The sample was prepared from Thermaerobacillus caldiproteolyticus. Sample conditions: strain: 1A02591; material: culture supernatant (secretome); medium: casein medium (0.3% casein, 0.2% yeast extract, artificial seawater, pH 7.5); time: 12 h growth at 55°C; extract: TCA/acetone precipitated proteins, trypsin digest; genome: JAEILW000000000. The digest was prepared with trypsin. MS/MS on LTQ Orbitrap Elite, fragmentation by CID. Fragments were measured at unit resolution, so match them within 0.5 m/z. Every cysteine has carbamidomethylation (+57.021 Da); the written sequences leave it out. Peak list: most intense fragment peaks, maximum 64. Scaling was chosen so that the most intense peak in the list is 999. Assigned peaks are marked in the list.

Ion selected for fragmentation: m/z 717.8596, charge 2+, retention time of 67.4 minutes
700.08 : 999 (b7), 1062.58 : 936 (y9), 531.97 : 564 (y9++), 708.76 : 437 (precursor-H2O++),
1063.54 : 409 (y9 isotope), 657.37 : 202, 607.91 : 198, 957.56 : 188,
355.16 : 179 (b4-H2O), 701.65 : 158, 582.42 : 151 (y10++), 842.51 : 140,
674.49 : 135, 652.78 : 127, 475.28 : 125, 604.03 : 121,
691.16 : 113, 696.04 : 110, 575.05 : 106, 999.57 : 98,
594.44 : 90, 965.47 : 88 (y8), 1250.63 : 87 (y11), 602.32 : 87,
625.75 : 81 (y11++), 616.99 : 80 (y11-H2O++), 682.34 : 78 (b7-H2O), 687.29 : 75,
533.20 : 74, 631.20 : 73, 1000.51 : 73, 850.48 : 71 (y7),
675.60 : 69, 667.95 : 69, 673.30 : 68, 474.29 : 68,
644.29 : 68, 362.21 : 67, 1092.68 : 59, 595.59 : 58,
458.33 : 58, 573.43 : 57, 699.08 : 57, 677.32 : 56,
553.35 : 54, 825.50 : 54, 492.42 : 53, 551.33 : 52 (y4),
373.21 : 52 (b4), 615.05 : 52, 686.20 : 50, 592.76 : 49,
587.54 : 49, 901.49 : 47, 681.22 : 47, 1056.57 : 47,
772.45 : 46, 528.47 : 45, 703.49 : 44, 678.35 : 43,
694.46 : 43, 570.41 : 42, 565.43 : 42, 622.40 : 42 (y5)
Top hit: IASTPN[Deamidated]DLAEQFK
Confidence: very high
Other candidates: none close
Modifications: deamidation on N6
Calculated monoisotopic mass: 1433.7038 Da
Protein match: YvbH-like oligomerisation region (HNR31_000027, A0A7V9Z3E9)
Location: 160-172
Observed mass: 1433.705 Da
Order not shown by the fragments: I1-A2, E10-K13